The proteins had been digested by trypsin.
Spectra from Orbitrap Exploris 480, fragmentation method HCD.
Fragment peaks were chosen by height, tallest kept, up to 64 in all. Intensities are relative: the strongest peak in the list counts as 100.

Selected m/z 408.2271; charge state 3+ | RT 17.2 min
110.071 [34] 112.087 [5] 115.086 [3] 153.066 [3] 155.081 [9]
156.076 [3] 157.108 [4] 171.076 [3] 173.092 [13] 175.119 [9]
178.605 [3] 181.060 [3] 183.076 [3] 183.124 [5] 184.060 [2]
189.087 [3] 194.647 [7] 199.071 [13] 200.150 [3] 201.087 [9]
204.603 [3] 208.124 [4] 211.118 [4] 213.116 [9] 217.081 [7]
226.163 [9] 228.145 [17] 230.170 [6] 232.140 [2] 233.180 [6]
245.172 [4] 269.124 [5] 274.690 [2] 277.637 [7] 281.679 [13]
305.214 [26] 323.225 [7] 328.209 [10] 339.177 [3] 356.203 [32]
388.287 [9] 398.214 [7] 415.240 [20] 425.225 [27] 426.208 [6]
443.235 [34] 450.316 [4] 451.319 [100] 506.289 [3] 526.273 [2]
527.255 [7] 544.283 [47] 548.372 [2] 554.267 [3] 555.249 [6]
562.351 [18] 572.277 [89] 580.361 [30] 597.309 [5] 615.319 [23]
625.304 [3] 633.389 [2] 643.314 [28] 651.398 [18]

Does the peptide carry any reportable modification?
Reportable modification: yes; a TMTpro tag on K8.

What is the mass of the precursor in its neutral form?
Applying (m/z − 1.00728) × 3 yields 1221.659 Da.

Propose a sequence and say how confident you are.
RAQSEAEK[TMTpro] - almost certain

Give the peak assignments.
112.087 [R-NH3 immonium], 173.092 [int. EA-CO], 178.605 [b3++], 183.076 [int. EA-H2O], 189.087 [int. SE-CO], 199.071 [int. SE-H2O], 200.150 [a2], 201.087 [int. EA], 211.118 [b2-NH3], 213.116 [b4-H2O++], 217.081 [int. SE], 226.163 [y1++], 228.145 [b2], 277.637 [b5-H2O++], 281.679 [y2-H2O++], 305.214 [cleaved tag], 328.209 [a3], 339.177 [b3-NH3], 356.203 [b3], 415.240 [a4], 425.225 [b4-H2O], 426.208 [b4-NH3], 443.235 [b4], 451.319 [y1], 544.283 [a5], 554.267 [b5-H2O], 555.249 [b5-NH3], 562.351 [y2-H2O], 572.277 [b5], 580.361 [y2], 615.319 [a6], 625.304 [b6-H2O], 633.389 [y3-H2O], 643.314 [b6], 651.398 [y3]

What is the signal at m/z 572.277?
m/z: 572.277 | Ion: b5 | Description: the first 5 residues (RAQSE), charge 1+

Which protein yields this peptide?
Moesin (MSN, P26038), residues 381 to 388.